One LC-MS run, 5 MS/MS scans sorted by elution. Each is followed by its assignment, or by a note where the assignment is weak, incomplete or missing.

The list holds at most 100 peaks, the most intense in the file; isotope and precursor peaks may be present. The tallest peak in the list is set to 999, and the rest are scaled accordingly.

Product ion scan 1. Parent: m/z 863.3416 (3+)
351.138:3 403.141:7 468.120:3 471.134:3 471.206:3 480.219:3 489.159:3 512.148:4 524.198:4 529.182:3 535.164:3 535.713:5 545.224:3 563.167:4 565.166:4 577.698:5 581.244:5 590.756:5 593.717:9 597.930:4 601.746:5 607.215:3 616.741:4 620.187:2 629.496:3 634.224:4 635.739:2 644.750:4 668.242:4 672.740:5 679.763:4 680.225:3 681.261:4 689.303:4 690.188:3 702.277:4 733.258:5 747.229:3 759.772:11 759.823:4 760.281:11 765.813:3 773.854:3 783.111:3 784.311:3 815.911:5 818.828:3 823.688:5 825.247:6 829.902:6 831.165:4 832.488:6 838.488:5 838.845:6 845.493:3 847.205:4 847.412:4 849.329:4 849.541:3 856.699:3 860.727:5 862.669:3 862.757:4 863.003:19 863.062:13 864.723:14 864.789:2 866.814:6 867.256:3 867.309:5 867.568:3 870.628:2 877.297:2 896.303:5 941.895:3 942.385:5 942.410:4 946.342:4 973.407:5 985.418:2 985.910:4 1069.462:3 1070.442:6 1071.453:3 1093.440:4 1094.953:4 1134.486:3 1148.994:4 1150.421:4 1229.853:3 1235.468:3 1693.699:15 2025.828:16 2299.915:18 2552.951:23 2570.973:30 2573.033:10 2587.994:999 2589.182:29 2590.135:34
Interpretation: C(+57.02)QNC(+57.02)GSSTPGHTAC(+57.02)PNC(+57.02)GTYTTR as its M+1 isotope (prob. 25%); C(+57.02)QNC(+57.02)GSSTPGHTAC(+57.02)PN(+0.98)C(+57.02)GTYTTR (prob. 20%)
The 1 Da shift has two readings: isotope or deamidation.
Labelled peaks (best match):
403.141 → b3+
563.167 → b4+
593.717 → b11++
620.187 → b5+
635.739 → b12-NH3++
679.763 → b13++
690.188 → b6-NH3+
759.772 → b14++
877.297 → b8-H2O+
1069.462 → y9+

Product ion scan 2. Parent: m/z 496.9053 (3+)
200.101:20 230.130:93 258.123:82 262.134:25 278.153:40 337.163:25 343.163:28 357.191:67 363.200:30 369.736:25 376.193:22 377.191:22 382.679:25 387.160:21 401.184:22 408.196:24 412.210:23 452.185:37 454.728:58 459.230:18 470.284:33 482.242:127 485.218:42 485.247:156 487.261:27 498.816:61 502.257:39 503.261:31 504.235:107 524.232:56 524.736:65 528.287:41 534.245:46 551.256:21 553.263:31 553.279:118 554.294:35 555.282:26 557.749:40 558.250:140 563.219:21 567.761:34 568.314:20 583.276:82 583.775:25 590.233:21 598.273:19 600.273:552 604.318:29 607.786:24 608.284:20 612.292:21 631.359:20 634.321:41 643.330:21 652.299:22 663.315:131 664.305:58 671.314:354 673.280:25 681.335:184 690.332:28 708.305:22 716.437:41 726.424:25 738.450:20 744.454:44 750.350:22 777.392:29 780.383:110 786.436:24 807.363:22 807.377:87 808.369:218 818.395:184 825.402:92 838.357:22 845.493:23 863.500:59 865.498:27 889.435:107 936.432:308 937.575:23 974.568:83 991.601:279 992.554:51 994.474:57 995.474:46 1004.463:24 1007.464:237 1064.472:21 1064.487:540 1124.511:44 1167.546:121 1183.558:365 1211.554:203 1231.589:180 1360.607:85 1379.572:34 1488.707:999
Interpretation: not identified

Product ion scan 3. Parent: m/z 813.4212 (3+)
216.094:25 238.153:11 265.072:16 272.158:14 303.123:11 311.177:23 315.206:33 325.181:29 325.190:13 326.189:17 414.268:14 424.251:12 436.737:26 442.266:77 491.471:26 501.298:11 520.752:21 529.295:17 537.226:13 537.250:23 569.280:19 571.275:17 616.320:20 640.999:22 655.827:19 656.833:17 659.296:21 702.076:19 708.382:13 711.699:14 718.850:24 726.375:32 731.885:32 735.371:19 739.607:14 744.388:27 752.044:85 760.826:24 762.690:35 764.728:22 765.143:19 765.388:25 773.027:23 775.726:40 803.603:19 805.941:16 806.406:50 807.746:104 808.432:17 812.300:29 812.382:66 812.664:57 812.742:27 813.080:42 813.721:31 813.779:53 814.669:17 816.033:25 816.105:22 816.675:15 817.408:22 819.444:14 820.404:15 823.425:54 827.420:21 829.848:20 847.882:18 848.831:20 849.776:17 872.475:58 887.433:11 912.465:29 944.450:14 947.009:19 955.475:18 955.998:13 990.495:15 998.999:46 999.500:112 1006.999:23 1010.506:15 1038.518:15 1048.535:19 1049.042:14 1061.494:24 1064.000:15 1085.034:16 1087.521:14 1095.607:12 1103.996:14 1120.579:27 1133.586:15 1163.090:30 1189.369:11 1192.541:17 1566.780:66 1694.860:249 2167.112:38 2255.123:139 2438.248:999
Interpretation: IASAVSSQPHPYASVAPISEAVEK (prob. 90%)
Labelled peaks:
272.158 → b3+
325.190 → b4-H2O+
414.268 → a5+
424.251 → b5-H2O+
436.737 → y8++
442.266 → b5+
501.298 → a6+
529.295 → b6+
616.320 → b7+
726.375 → b8-H2O+
744.388 → b8+
752.044 → y22+++
775.726 → y23+++
807.746 → precursor-NH3+++
823.425 → b9-H2O+
872.475 → y8+
955.475 → y18++
990.495 → y19-NH3++
998.999 → y19++
1048.535 → y20++
1049.042 → y20++ isotope
1163.090 → y23++
1566.780 → b16+
1694.860 → y16+
2167.112 → y21+
2438.248 → precursor+

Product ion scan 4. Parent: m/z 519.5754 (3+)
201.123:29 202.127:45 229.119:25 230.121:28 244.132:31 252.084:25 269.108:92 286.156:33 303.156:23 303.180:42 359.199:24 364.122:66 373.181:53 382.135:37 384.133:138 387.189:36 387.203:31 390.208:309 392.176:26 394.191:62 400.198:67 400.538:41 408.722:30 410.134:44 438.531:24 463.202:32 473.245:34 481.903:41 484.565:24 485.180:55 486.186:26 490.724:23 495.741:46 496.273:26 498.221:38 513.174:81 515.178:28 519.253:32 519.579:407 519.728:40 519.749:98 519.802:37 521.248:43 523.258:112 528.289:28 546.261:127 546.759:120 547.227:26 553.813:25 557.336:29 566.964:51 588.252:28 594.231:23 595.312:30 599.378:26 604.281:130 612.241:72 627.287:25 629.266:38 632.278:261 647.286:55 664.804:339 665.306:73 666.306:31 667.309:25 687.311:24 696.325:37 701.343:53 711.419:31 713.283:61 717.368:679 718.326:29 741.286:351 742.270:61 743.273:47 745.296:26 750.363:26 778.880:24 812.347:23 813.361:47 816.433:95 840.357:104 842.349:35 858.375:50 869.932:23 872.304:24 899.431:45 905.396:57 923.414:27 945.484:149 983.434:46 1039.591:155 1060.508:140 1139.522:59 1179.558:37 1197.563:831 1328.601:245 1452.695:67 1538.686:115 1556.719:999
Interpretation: DIMHDEVLT(-18.01)MSQR (prob. 90%)
Labelled peaks:
201.123 → a2+
229.119 → b2+
269.108 → MH internal
286.156 → y2-NH3+
303.180 → y2+
364.122 → HDE-H2O internal
373.181 → y3-NH3+
382.135 → HDE internal
384.133 → MHD internal
390.208 → y3+
408.722 → y7++
473.245 → y8++
513.174 → MHDE internal
519.579 → precursor+++
521.248 → y4+
594.231 → b5-H2O+
604.281 → y5+
612.241 → b5+
664.804 → y11++
665.306 → y11++ isotope
717.368 → y6+
741.286 → b6+
816.433 → y7+
840.357 → b7+
945.484 → y8+
1060.508 → y9+
1179.558 → y10-H2O+
1197.563 → y10+
1328.601 → y11+
1556.719 → precursor+

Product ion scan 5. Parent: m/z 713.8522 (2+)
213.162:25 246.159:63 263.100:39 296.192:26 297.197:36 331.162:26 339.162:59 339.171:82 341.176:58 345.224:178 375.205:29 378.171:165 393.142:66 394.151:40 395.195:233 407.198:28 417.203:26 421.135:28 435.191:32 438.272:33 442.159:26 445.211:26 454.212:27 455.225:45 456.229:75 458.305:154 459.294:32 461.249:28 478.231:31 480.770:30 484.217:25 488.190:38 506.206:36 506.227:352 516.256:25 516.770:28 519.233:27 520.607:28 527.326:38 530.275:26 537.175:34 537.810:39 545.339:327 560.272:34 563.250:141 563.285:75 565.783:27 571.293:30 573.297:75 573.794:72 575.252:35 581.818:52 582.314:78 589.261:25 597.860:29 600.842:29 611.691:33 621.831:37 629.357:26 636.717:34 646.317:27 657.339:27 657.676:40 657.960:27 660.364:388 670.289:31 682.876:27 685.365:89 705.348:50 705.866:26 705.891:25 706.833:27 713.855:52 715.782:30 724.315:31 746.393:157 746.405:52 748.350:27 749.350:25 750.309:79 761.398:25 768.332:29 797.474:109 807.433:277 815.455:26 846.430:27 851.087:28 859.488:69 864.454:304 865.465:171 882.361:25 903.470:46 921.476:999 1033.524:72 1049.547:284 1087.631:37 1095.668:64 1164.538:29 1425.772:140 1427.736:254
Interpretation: LC(+47.98)IQGGFDSLVAR (prob. 85%)
Labelled peaks:
246.159 → y2+
263.100 → FD internal
345.224 → y3+
378.171 → b3+
393.142 → C(+47.98)IQ internal
458.305 → y4+
461.249 → y9++
478.231 → a4+
506.227 → b4+
527.326 → y5-H2O+
545.339 → y5+
563.250 → b5+
573.297 → y11-NH3++
573.794 → y11-NH3++ isotope
581.818 → y11++
660.364 → y6+
705.348 → precursor-NH3++
713.855 → precursor++
750.309 → b7-NH3+
807.433 → y7+
846.430 → y8-H2O+
864.454 → y8+
865.465 → y8+ isotope
882.361 → b8+
903.470 → y9-H2O+
921.476 → y9+
1049.547 → y10+
1164.538 → b11-NH3+

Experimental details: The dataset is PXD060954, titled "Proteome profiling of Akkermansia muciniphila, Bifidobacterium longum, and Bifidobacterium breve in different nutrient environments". Taxon: Akkermansia muciniphila ATCC BAA-835. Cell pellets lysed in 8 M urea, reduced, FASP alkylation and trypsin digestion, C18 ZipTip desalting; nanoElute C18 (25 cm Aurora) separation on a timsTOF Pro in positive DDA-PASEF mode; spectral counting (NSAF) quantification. Sample details: strain: ATCC BAA-835; treatment: monoculture; medium: BHI base medium; material: cell pellet; time: 24 h. The protease used was trypsin. Source instrument: timsTOF Pro.